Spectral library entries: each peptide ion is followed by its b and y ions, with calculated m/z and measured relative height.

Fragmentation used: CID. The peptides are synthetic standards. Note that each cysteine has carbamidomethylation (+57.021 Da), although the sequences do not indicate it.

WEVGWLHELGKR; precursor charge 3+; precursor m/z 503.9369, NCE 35
175.119  2 [y1]
237.163  3 [y4++]
301.685  1 [y5++]
316.129  27 [b2]
360.235  7 [y3]
370.214  6 [y6++]
415.198  6 [b3]
426.756  21 [y7++]
454.724  3 [b7++]
472.219  1 [b4]
473.319  4 [y4]
519.796  4 [y8++]
548.307  35 [y9++]
575.788  1 [b9++]
597.841  100 [y10++]
602.362  5 [y5]
604.298  3 [b10++]
662.362  37 [y11++]
668.346  9 [b11++]
739.421  2 [y6]

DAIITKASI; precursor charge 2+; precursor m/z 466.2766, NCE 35
187.071  14 [b2]
219.134  4 [y2]
290.171  2 [y3]
300.155  51 [b3]
373.245  31 [y7++]
400.729  3 [b8++]
413.239  27 [b4]
418.266  9 [y4]
514.287  7 [b5]
519.314  55 [y5]
632.398  100 [y6]
642.382  2 [b6]
713.419  8 [b7]
745.482  16 [y7]
800.451  10 [b8]

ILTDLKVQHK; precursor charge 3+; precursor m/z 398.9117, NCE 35
227.175  20 [b2]
376.742  51 [y6++]
434.256  2 [y7++]
443.250  10 [b4]
484.780  100 [y8++]
511.299  1 [y4]
524.811  3 [b9++]
541.322  25 [y9++]

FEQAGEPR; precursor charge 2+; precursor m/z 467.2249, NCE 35
175.119  2 [y1]
272.172  57 [y2]
277.118  55 [b2]
329.169  32 [y6++]
393.691  3 [y7++]
401.214  8 [y3]
405.177  35 [b3]
458.236  96 [y4]
476.214  19 [b4]
529.273  58 [y5]
533.235  5 [b5]
657.331  100 [y6]
662.278  22 [b6]
786.374  3 [y7]

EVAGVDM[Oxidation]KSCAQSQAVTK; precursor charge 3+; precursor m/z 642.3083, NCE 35
229.118  2 [b2]
248.160  4 [y2]
347.229  2 [y3]
381.211  2 [y7++]
416.730  2 [y8++]
418.266  3 [y4]
456.245  3 [b5]
467.221  1 [b9++]
496.745  5 [y9++]
540.261  2 [y10++]
546.325  4 [y5]
547.236  2 [b10++]
582.755  2 [b11++]
604.309  4 [y11++]
633.357  20 [y6]
677.826  9 [y12++]
735.340  100 [y13++]
761.415  11 [y7]
784.874  11 [y14++]
789.848  1 [b15++]
813.385  30 [y15++]
832.452  8 [y8]
839.382  6 [b16++]
848.903  48 [y16++]
889.906  2 [b17++]
992.483  2 [y9]

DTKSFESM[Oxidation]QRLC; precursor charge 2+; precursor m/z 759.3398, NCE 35
292.133  2 [y2]
345.177  3 [b3]
432.209  5 [b4]
448.234  6 [y3]
543.739  2 [y8++]
576.292  9 [y4]
579.277  4 [b5]
587.255  1 [y9++]
613.777  11 [b10++]
651.302  23 [y10++]
670.319  46 [b11++]
701.826  100 [y11++]
708.320  9 [b6]
723.328  10 [y5]
795.352  2 [b7]
810.360  27 [y6]
939.402  19 [y7]
942.387  2 [b8]
1070.446  2 [b9]
1086.471  20 [y8]
1173.503  37 [y9]
1226.547  2 [b10]
1339.631  2 [b11]

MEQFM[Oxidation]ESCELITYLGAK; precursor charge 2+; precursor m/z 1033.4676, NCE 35
388.255  21 [y4]
389.149  10 [b3]
536.217  8 [b4]
551.319  29 [y5]
652.366  100 [y6]
683.253  10 [b5]
765.451  42 [y7]
812.295  15 [b6]
839.397  7 [y14++]
878.535  20 [y8]
899.327  25 [b7]
903.426  33 [y15++]
967.947  4 [y16++]
1007.577  20 [y9]
1059.358  3 [b8]
1167.608  34 [y10]
1188.401  8 [b9]
1254.640  61 [y11]
1301.485  23 [b10]
1383.682  46 [y12]
1414.569  48 [b11]
1515.616  12 [b12]
1530.718  29 [y13]
1677.786  23 [y14]
1678.680  21 [b13]
1791.764  14 [b14]
1919.822  2 [b16]

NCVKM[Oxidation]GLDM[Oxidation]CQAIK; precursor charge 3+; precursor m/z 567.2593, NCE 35
260.197  11 [y2]
325.143  1 [b5++]
331.234  5 [y3]
383.683  6 [y6++]
410.196  12 [b7++]
441.196  12 [y7++]
459.293  6 [y4]
467.710  11 [b8++]
497.738  4 [y8++]
502.244  7 [b4]
526.249  5 [y9++]
541.227  7 [b9++]
599.767  8 [y10++]
619.323  13 [y5]
621.243  3 [b10++]
649.280  5 [b5]
685.272  4 [b11++]
706.301  2 [b6]
713.349  5 [y12++]
720.791  100 [b12++]
766.359  12 [y6]
777.333  19 [b13++]
793.364  3 [y13++]
819.385  7 [b7]
881.386  27 [y7]
934.412  3 [b8]
1051.491  1 [y9]

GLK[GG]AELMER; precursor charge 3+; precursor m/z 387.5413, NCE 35
171.113  14 [b2]
175.119  15 [y1]
207.129  2 [b3++]
218.105  18 [y3++]
242.648  5 [b4++]
274.647  46 [y4++]
304.162  41 [y2]
307.169  24 [b5++]
339.168  3 [y5++]
363.711  50 [b6++]
374.687  16 [y6++]
413.251  17 [b3]
429.231  13 [b7++]
435.202  100 [y3]
484.288  8 [b4]
493.752  2 [b8++]
495.755  71 [y7++]
548.286  44 [y4]
552.297  4 [y8++]
613.330  30 [b5]
677.329  3 [y5]
726.414  11 [b6]
748.366  1 [y6]

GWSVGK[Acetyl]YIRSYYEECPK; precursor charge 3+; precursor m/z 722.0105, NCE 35
244.166  7 [y2]
331.140  3 [b3]
404.196  2 [y3]
413.176  4 [y6++]
430.208  1 [b4]
533.239  4 [y4]
545.296  5 [b9++]
588.812  2 [b10++]
616.274  18 [y9++]
657.336  4 [b6]
662.281  10 [y5]
670.343  17 [b11++]
672.816  6 [y10++]
751.875  5 [b12++]
754.348  13 [y11++]
816.396  3 [b13++]
820.399  2 [b7]
825.345  30 [y6]
839.401  7 [y12++]
867.911  65 [y13++]
880.918  3 [b14++]
917.446  30 [y14++]
933.483  4 [b8]
960.933  100 [b15++]
988.408  2 [y7]
1009.459  9 [b16++]
1075.440  5 [y8]

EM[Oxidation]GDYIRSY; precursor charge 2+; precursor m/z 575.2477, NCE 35
182.081  9 [y1]
269.113  22 [y2]
269.653  2 [y4++]
277.085  3 [b2]
425.214  100 [y3]
437.209  1 [y7++]
441.195  4 [b7++]
449.134  2 [b4]
484.711  7 [b8++]
510.726  1 [y8++]
538.298  51 [y4]
612.197  2 [b5]
701.362  29 [y5]
725.281  3 [b6]
816.389  3 [y6]
873.410  24 [y7]
881.382  2 [b7]
968.414  2 [b8]

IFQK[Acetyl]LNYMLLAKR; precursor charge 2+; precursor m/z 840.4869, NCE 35
261.160  3 [b2]
303.214  8 [y2]
374.251  24 [y3]
389.218  8 [b3]
447.765  7 [y7++]
487.335  26 [y4]
504.787  3 [y8++]
540.781  2 [b8++]
559.324  24 [b4]
561.329  4 [y9++]
597.323  4 [b9++]
600.419  21 [y5]
646.381  10 [y10++]
672.408  20 [b5]
689.384  3 [b11++]
710.411  46 [y11++]
731.460  31 [y6]
753.431  3 [b12++]
783.945  44 [y12++]
786.451  16 [b6]
894.523  37 [y7]
949.514  9 [b7]
1008.566  100 [y8]
1080.555  7 [b8]
1121.650  82 [y9]
1193.639  13 [b9]
1291.755  38 [y10]
1306.723  10 [b10]
1377.760  6 [b11]
1419.814  14 [y11]
1505.855  2 [b12]

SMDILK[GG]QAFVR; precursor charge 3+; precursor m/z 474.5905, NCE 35
175.119  4 [y1]
219.080  13 [b2]
274.187  6 [y2]
310.679  7 [y5++]
334.107  10 [b3]
401.710  6 [b6++]
421.256  40 [y3]
431.748  34 [y6++]
447.191  11 [b4]
465.739  8 [b7++]
488.290  18 [y7++]
492.293  32 [y4]
501.258  6 [b8++]
544.832  15 [y8++]
560.275  18 [b5]
574.792  2 [b9++]
602.346  100 [y9++]
620.352  20 [y5]
667.866  4 [y10++]
802.413  5 [b6]
862.489  1 [y6]
930.471  1 [b7]

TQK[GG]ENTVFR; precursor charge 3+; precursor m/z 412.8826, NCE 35
175.119  5 [y1]
211.132  3 [y3++]
230.114  42 [b2]
236.629  2 [b3++]
261.655  5 [y4++]
301.151  19 [b4++]
318.677  6 [y5++]
322.187  100 [y2]
358.172  14 [b5++]
383.198  6 [y6++]
421.256  65 [y3]
458.230  31 [b7++]
472.251  8 [b3]
504.267  54 [y7++]
522.303  20 [y4]
568.296  2 [y8++]
601.294  12 [b4]
636.346  7 [y5]
715.337  8 [b5]
816.385  2 [b6]